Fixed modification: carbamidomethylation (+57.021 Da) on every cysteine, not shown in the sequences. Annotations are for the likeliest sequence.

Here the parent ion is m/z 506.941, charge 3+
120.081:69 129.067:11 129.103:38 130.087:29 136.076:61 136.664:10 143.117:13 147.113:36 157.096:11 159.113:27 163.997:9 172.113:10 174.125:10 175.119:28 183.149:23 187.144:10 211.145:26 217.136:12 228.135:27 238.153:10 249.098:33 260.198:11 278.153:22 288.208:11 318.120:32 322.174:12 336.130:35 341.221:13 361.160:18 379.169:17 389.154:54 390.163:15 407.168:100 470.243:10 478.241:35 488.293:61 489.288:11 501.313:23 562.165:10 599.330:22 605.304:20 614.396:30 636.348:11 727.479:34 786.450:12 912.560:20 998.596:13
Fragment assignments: 147.11 = y1 | 278.15 = y2 | 488.29 = y4 | 786.45 = y7 | 249.10 = b2 | 336.13 = b3 | 407.17 = b4 | 605.30 = b6 | 129.10 = y1-H2O | 130.09 = y1-NH3 | 318.12 = b3-H2O | 389.15 = b4-H2O | 379.17 = a4 | 470.24 = int(QPLM)
Best candidate: [Gln->pyro-Glu]-QHSAVVQAVQPLMK
Posterior probability: 99%
Modifications: cyclisation to pyroglutamate on the N-terminus
Elemental formula: C67H111N19O19S
Cleavages seen: 8 of 13
Species: Proteus mirabilis
Residues whose order the peaks leave open: Q1-H2, A8-Q10, P11-L12

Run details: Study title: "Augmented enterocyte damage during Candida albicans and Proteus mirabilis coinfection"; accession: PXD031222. Species listed for the study: Candida albicans and Proteus mirabilis HI4320. Recorded for this sample: strain: HI4320; medium: KBM cell culture medium; treatment: none (unconditioned medium); time: 5 h. For digestion, trypsin was used. Source instrument: Q Exactive HF.